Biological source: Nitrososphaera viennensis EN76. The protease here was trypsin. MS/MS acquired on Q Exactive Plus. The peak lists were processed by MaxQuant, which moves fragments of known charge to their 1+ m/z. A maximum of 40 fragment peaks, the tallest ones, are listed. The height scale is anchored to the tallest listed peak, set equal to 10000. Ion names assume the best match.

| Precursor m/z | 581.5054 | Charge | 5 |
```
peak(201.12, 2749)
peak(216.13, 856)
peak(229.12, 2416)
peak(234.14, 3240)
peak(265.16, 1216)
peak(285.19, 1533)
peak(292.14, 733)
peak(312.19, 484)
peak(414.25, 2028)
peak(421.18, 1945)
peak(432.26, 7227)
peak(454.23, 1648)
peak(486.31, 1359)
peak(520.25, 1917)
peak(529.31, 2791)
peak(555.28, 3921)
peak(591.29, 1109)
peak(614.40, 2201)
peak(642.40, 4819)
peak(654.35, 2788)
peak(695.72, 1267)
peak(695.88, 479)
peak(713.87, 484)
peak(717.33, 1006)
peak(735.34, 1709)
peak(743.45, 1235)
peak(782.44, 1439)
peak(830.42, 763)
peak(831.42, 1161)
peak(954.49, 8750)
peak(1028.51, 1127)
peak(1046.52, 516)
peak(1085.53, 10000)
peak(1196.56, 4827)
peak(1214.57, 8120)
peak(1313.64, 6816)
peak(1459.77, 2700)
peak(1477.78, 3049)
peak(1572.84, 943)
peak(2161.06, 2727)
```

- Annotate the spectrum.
  234.14 y2 +SK, 454.23 y4 +GY, 555.28 y5 +T, 654.35 y6 +V, 782.44 y7 +K, 954.49 y9 +GD, 1085.53 y10 +M, 1214.57 y11 +E, 1313.64 y12 +V, 713.87 y13++ +I, 2161.06 y21, 285.19 b3 +GVK, 432.26 b4 +F, 529.31 b5 +P, 265.16 b5++, 642.40 b6 +L, 743.45 b7 +T, 695.88 b14++, 1477.78 b15 +S, 216.13 y2-H2O, 1196.56 y11-H2O, 414.25 b4-H2O, 1459.77 b15-H2O, 1572.84 b16-H2O, 614.40 a6, 201.12 SI internal, 229.12 EV internal, 292.14 PGH internal, 312.19 PLT internal, 421.18 PGHE internal, 486.31 KFPL internal, 520.25 PGHEV internal, 591.29 PGHEVA internal

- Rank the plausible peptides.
  GVKFPLTPGHEVAGSIVEMGDKVTGYSK
Posterior probability: 99%

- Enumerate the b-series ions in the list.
  b3, b4, b5, b6, b7, b14 and b15.

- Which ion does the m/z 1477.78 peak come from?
  The signal at m/z 1477.78 corresponds to b15, namely the first 15 residues (GVKFPLTPGHEVAGS), charge 1+.

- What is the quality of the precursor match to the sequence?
  The error is +0.3 ppm relative to the theoretical m/z of 581.5053.

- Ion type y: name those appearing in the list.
  y2, y4, y5, y6, y7, y9, y10, y11, y12, y13 and y21.